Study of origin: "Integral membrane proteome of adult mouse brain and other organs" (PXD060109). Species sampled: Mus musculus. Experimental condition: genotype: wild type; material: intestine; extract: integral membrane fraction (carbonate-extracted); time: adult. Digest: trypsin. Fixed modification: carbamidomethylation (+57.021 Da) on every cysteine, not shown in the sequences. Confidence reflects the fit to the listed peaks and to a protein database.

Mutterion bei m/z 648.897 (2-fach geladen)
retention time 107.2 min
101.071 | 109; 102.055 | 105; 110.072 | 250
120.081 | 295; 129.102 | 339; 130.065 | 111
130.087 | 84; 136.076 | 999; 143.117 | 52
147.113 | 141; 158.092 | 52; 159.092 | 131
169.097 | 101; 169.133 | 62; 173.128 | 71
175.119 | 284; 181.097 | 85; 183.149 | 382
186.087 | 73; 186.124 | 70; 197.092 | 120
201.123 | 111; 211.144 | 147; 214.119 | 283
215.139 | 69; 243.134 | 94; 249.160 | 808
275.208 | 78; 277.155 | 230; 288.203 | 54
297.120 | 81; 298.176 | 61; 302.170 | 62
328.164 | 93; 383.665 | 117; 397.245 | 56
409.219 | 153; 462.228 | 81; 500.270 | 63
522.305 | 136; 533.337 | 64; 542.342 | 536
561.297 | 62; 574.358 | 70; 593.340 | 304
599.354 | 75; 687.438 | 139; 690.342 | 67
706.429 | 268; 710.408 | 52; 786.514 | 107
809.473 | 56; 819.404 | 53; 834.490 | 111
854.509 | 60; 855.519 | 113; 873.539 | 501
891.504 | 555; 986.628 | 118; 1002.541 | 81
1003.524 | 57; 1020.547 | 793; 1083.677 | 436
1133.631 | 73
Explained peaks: 102.055: imm E | 129.102: y1-18 | 130.087: y1-17 | 147.113: y1 | 186.124: a2 | 197.092: b2-17 | 214.119: b2 | 275.208: y2 | 298.176: PLS internal | 397.245: PLSV internal | 533.337: y10-18^2+ | 542.342: y10^2+ | 574.358: y5 | 687.438: y6 | 786.514: y7 | 873.539: y8 | 986.628: y9 | 1083.677: y10
Candidate: VNPLSVLEAVKK - 0.99
Modified residues: none; Calculated monoisotopic mass: 1295.7813 Da; Explained intensity: 29%; Bonds covered: 8 of 11; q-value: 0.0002; Neutral mass: 1295.779 Da